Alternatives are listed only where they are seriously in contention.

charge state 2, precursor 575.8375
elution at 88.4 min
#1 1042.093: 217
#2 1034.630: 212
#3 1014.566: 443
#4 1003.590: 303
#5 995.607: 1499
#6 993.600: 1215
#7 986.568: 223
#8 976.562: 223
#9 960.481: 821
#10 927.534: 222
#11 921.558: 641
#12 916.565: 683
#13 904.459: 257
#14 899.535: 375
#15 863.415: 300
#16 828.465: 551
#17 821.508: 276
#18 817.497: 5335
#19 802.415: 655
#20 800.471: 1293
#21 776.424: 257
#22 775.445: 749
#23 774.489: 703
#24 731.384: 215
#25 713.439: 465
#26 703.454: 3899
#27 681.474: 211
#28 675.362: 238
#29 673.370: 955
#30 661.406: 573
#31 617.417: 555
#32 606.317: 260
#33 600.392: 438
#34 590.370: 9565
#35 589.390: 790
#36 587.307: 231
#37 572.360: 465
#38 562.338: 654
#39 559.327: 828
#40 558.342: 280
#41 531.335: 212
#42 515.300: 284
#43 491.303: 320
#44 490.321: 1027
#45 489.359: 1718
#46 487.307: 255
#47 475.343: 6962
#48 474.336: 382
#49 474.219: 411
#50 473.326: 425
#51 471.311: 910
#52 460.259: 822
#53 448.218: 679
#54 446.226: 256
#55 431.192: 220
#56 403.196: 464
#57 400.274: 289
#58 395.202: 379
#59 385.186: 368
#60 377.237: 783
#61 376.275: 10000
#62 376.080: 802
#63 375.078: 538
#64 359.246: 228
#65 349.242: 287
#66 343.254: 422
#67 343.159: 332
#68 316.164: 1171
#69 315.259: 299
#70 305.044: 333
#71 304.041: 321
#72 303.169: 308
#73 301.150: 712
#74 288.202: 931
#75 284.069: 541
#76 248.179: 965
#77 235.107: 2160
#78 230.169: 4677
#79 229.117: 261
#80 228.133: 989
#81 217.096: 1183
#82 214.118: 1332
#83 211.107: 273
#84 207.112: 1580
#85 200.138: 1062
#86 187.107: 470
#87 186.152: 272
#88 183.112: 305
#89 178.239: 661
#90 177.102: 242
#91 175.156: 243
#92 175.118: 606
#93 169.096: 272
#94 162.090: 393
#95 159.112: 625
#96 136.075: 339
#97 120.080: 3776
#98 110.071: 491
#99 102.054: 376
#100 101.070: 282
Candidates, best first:
* FSVNLDVK[TMT6plex] (99%)
PTMs: a TMT 6/10/11-plex tag on K8
Matched intensity: 63%
Cleavages seen: 7 of 7
From protein: Alpha-crystallin B chain (CRYAB, A0ABI7Z4K2)
Observed mass: 1149.660 Da
Matched peaks: [(376.275, "y1+"), (475.343, "y2+"), (590.370, "y3+"), (703.454, "y4+"), (817.497, "y5+"), (916.565, "y6+"), (1003.590, "y7+"), (235.107, "b2+"), (448.218, "b4+"), (359.246, "y1-NH3+"), (572.360, "y3-H2O+"), (800.471, "y5-NH3+"), (899.535, "y6-NH3+"), (986.568, "y7-NH3+"), (217.096, "b2-H2O+"), (316.164, "b3-H2O+"), (431.192, "b4-NH3+"), (207.112, "a2+"), (159.112, "SV-CO internal"), (169.096, "SV-H2O internal"), (187.107, "SV internal"), (200.138, "NL-CO internal"), (214.118, "VN internal"), (228.133, "NL internal"), (229.117, "LD internal"), (301.150, "SVN internal"), (343.159, "NLD internal"), (120.080, "imm F"), (230.169, "tag ion")]

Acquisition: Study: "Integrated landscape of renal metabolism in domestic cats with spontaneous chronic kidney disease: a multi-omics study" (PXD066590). Biological source: Felis catus. Recorded for this sample: material: kidney cortex. The sample was digested using trypsin. The instrument in this experiment was Orbitrap Fusion Lumos.